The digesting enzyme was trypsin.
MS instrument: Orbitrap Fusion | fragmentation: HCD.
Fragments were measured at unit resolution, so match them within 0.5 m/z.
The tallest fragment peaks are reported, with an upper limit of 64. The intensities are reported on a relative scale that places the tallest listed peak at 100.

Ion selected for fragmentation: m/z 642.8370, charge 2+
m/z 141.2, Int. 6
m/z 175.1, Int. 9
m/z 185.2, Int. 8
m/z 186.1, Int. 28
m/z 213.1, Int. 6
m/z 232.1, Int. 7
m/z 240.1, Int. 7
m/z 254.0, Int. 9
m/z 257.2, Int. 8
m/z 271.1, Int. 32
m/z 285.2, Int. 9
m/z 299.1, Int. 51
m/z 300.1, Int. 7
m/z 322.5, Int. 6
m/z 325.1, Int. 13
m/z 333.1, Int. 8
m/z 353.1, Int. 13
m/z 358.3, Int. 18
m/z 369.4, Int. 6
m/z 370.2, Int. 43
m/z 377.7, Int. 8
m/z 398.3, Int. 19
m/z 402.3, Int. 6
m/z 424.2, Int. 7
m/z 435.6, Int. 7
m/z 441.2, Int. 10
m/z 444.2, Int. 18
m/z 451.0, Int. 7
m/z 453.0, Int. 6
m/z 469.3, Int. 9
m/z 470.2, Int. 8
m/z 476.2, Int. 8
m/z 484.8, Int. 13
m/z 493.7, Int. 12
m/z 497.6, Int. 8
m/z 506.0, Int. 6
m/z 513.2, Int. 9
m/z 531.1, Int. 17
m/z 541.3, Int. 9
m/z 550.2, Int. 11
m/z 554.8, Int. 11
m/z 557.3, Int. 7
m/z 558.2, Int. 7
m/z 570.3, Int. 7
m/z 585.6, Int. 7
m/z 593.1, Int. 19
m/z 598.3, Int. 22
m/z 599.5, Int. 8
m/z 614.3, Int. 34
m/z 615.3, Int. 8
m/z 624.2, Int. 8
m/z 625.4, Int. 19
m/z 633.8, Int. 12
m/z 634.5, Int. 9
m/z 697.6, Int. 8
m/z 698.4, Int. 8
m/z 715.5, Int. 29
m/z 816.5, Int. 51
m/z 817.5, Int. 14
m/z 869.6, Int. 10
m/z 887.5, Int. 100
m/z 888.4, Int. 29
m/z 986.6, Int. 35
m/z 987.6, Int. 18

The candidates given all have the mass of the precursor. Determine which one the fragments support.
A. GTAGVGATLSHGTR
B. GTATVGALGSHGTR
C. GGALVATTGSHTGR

Best fit: C

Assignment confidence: 99%
Interpreted peaks: 175.1 y1 | 186.1 b3 | 232.1 y2 | 299.1 b4 | 333.1 y3 | 358.3 y7 2+ | 398.3 b5 | 444.2 y9 2+ | 469.3 b6 | 470.2 y4 | 493.7 y10 2+ | 557.3 y5 | 570.3 b7 | 614.3 y6 | 615.3 y6 isotope | 633.8 p-H2O 2+ | 715.5 y7 | 816.5 y8 | 817.5 y8 isotope | 887.5 y9 | 888.4 y9 isotope | 986.6 y10 | 987.6 y10 isotope